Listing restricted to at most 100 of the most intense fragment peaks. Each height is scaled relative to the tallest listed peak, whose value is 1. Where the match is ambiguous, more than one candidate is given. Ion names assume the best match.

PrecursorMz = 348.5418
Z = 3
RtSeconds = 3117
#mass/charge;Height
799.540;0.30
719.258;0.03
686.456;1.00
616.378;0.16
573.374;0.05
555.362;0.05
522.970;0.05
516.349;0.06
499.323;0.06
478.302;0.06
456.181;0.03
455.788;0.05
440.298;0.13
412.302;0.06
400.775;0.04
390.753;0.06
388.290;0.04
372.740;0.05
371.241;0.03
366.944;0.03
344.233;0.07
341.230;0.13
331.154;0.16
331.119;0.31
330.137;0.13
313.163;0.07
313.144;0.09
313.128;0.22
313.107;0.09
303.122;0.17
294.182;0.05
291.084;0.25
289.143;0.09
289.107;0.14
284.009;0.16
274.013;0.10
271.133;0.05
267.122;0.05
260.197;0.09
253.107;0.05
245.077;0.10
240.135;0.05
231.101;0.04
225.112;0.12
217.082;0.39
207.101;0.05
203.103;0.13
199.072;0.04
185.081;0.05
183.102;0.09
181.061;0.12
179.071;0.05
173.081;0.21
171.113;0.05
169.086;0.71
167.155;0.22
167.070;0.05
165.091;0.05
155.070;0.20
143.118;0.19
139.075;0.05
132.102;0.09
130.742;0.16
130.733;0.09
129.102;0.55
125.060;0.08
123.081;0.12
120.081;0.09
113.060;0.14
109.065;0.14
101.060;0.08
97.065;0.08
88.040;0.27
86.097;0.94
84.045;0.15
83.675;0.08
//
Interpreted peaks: y1 = 132.102; y2 = 260.197; y3 = 388.290; y4 = 516.349; y6 = 686.456; y7 = 799.540; b2 = 245.077; y4-17 = 499.323; y8-18(2+) = 455.788; a1 = 88.040; a2 = 217.082; immonium E-18 = 84.045; immonium L/I = 86.097
Sequences that fit:
1. DELGLQKKL [very strong]
PTMs: none; Molecular formula: C46H82N12O15; Theoretical neutral mass: 1042.6023 Da; Mass error: +1.3 ppm; Share of listed intensity explained: 33%; Protein match: E3 ubiquitin-protein ligase BRE1B (RNF40, O75150); Position in protein: 433-441; Neutral mass: 1042.604 Da; Residues the ladder does not order: D1-E2, G4-L5

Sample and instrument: The sample originates from Homo sapiens. Recorded for this sample: material: leukemic blasts; clinical group: acute myeloid leukemia; extract: MHC class I peptides. No enzymatic digestion preceded the measurement of these peptides. The spectra were recorded on Q Exactive HF.